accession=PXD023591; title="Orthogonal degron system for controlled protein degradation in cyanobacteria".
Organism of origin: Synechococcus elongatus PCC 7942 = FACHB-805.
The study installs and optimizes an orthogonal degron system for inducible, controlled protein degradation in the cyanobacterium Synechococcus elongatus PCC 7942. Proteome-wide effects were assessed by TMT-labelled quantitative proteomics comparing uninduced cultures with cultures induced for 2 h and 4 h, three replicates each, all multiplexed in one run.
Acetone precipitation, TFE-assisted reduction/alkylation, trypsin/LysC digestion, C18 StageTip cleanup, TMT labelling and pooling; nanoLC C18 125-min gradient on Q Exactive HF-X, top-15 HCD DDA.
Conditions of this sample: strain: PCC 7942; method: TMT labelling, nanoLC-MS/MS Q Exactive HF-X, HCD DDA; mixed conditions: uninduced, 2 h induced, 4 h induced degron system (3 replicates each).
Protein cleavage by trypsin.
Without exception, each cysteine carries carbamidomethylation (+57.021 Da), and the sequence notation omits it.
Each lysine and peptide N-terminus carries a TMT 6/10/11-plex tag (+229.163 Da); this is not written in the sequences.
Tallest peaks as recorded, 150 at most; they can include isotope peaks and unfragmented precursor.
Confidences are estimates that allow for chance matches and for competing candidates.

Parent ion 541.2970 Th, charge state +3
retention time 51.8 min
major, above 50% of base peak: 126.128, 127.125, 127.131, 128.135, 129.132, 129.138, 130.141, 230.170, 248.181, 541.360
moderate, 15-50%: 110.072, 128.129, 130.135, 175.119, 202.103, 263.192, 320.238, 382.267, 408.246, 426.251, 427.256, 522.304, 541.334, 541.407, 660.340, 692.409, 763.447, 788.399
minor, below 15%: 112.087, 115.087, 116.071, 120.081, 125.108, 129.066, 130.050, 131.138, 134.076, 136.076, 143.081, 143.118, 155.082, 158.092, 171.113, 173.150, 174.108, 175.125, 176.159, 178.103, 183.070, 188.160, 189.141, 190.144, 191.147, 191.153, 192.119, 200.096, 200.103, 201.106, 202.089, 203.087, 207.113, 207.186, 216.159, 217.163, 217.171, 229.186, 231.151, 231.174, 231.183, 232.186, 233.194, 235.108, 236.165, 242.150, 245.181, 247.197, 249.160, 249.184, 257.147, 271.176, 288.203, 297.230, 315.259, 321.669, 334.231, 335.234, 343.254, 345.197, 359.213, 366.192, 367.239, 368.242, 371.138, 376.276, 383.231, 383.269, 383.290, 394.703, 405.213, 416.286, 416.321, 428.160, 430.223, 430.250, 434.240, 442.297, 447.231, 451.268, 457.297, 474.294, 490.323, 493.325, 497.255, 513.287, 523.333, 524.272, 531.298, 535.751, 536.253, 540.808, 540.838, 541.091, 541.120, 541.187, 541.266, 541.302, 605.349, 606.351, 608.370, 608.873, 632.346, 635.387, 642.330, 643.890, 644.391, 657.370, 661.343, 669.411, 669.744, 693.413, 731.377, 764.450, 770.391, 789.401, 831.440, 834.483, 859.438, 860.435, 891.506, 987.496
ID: EATEAGAAGLAYIR
Chance of being right: 99%
Modified residues: only the fixed ones | Elemental formula: C68[13C]4H117N18[15N]O23 | Precursor error: +1.1 ppm | Intensity explained: 56% | Backbone bonds with an ion: 13 of 13 | Measured neutral mass: 1620.869 Da | Order taken from the database: none
Identified fragments: 112.087 is imm R-NH3, 126.128 is reporter, 127.125 is reporter, 127.131 is reporter, 128.129 is reporter, 128.135 is reporter, 129.132 is reporter, 129.138 is reporter, 130.135 is reporter, 130.141 is reporter, 131.138 is reporter, 136.076 is imm Y, 158.092 is y1-NH3, 175.119 is y1, 200.103 is AGA internal, 230.170 is cleaved tag, 231.174 is cleaved tag isotope, 242.150 is AGL internal, 271.176 is y2-NH3, 288.203 is y2, 359.213 is b1, 405.213 is GLAY internal, 430.250 is b2, 434.240 is y3-NH3, 451.268 is y3, 513.287 is b3-H2O, 522.304 is y4, 531.298 is b3, 632.346 is a4, 635.387 is y5, 642.330 is b4-H2O, 660.340 is b4, 661.343 is b4 isotope, 692.409 is y6, 693.413 is y6 isotope, 731.377 is b5, 763.447 is y7, 764.450 is y7 isotope, 770.391 is b6-H2O, 788.399 is b6, 789.401 is b6 isotope, 831.440 is a7, 834.483 is y8, 859.438 is b7, 860.435 is b7 isotope, 891.506 is y9, 987.496 is b9